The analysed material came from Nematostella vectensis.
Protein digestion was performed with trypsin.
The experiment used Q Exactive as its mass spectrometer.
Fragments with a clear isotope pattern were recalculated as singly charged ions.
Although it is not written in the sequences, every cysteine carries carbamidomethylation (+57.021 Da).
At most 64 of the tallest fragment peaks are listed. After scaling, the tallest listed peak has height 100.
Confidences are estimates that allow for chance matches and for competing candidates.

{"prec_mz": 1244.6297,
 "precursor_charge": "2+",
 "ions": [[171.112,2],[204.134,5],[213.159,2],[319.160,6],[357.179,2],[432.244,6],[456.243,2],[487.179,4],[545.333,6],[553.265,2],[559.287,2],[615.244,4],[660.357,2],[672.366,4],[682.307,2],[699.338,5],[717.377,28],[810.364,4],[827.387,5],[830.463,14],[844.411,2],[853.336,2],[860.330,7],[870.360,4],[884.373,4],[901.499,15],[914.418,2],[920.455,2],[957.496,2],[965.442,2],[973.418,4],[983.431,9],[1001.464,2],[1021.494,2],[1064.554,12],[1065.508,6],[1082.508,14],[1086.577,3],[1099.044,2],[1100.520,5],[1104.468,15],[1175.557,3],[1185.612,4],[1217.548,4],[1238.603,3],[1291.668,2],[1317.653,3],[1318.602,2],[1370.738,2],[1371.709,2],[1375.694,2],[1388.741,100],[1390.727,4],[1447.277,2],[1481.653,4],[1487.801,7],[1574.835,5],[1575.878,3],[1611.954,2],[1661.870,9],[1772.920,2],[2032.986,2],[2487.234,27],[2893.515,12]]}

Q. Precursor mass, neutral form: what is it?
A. Multiplying (m/z − 1.00728) by 2 gives a neutral mass of 2487.245 Da.

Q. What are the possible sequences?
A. VIAGDNEQSSVPNIYAIGDILDGK (high)

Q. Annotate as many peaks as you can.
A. IG internal (171.11); y2 (204.13); b2 (213.16); y3 (319.16); IAGD internal (357.18); y4 (432.24); b5 (456.24); DNEQ internal (487.18); y5 (545.33); b6-NH3 (553.27); PNIYA internal (559.29); y6 (660.36); PNIYAI internal (672.37); b7-NH3 (682.31); b7 (699.34); y7 (717.38); b8-NH3 (810.36); b8 (827.39); y8 (830.46); y9 (901.50); b9 (914.42); b10-H2O (983.43); b10 (1001.46); y10 (1064.55); y20-H2O^2 (1065.51); b11-H2O (1082.51); b11 (1100.52); y12 (1291.67); y13-H2O (1370.74); y13-NH3 (1371.71); y13 (1388.74); y14 (1487.80); y15 (1574.84); y16 (1661.87); y17-NH3 (1772.92); y19 (2032.99)

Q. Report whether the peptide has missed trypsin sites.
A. No.